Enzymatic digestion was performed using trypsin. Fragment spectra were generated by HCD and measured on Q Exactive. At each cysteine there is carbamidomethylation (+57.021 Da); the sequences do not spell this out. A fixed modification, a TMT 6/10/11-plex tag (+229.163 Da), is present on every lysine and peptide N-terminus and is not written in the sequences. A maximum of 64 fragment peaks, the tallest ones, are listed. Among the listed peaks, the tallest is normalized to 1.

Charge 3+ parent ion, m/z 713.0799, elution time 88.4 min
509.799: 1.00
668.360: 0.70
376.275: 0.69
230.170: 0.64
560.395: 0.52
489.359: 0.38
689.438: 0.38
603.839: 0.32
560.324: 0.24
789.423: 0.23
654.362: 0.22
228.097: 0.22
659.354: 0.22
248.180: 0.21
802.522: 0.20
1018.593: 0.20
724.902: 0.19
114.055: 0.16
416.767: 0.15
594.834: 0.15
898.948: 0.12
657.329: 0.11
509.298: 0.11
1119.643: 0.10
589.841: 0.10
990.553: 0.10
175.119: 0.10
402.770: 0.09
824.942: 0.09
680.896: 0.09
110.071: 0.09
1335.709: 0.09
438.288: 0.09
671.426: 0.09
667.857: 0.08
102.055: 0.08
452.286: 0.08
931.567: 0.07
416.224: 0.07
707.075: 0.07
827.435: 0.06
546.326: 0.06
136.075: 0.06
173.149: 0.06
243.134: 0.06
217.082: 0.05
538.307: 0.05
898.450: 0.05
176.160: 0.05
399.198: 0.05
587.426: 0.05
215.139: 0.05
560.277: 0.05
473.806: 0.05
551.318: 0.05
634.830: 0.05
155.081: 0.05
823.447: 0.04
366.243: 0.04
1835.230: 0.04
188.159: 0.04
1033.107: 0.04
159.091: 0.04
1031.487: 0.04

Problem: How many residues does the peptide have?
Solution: The peptide has 14 residues.

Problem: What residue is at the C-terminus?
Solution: Lysine [K].

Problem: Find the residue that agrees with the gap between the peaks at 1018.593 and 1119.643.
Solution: The residue matching the gap of 101.050 is threonine (T), residue mass 101.048.

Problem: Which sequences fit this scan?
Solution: KGSTADTSELEALK (prob. 99%)

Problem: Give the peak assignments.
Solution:
102.055: E immonium
215.139: int EL-CO
217.082: int DT
230.170: intact tag
243.134: int EL
366.243: b3++
376.275: y1+
416.767: b4++
452.286: b5++
489.359: y2+
509.799: b6++
551.318: b7-H2O++
560.324: b7++
560.395: y3+
587.426: b1+
594.834: b8-H2O++
603.839: b8++
659.354: b9-H2O++
668.360: b9++
671.426: y4-H2O+
689.438: y4+
707.075: prec-H2O+++
724.902: b10++
789.423: b11++
802.522: y5+
824.942: b12++
931.567: y6+
1018.593: b6+
1119.643: b7+
1335.709: b9+

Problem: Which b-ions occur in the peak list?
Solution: b1, b3, b4, b5, b6, b7, b8, b9, b10, b11 and b12.

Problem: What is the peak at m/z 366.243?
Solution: m/z 366.243 is identified as b3++, representing the first 3 residues (KGS), charge 2+.

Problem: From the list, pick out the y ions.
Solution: y1, y2, y3, y4, y5 and y6.

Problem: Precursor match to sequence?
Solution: Calculated m/z: 713.0822; error: -3.2 ppm.